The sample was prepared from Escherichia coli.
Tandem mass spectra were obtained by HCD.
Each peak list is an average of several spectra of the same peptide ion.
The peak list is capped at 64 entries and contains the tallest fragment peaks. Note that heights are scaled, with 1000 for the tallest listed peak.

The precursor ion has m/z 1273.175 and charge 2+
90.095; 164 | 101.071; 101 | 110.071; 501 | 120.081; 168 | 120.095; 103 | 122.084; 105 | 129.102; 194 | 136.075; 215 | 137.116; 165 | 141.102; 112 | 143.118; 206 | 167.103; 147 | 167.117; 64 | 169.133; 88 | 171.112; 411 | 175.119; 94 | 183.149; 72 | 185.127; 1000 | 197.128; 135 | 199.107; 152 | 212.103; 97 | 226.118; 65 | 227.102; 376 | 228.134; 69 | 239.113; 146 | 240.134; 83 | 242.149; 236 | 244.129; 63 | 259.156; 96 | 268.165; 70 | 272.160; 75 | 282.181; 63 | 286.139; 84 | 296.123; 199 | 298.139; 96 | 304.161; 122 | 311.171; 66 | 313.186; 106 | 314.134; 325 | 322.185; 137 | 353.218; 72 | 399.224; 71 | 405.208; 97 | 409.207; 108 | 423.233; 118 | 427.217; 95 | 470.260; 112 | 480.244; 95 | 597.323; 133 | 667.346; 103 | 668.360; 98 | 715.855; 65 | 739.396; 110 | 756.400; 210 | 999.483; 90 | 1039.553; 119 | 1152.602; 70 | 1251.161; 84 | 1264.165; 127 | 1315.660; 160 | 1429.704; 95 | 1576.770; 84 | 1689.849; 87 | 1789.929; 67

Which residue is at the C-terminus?
R, arginine.

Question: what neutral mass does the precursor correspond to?
2544.335 Da; that is (m/z − 1.00728) times 2.

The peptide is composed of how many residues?
The peptide has 23 residues.

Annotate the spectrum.
185.127 y1, 110.071 imm. H, 171.112 b2, 227.102 int PE, 314.134 int PES, 242.149 b3, 136.075 imm. Y, 756.400 y6, 143.118 a2, 296.123 int PES-H2O, 120.081 imm. F, 199.107 int PE-CO, 239.113 int TH, 322.185 y2, 597.323 int PESLAV, 1264.165 prec-H2O^2+, 1039.553 y18^2+, 423.233 y3, 739.396 b8, 667.346 y11^2+, 668.360 b7, 212.103 int NP, 298.139 int APE, 427.217 int PESL, 1429.704 y12-H2O, 999.483 y8, 1576.770 y13-H2O, 240.134 int AAP, 272.160 int SLA, 1152.602 y20^2+, 1789.929 b17, 715.855 y12-NH3^2+, 167.117 y1-H2O

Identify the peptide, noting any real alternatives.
{"VAAPESLAVLFNPAR(+10.01)NEAYVTHR(+10.01)": 0.99}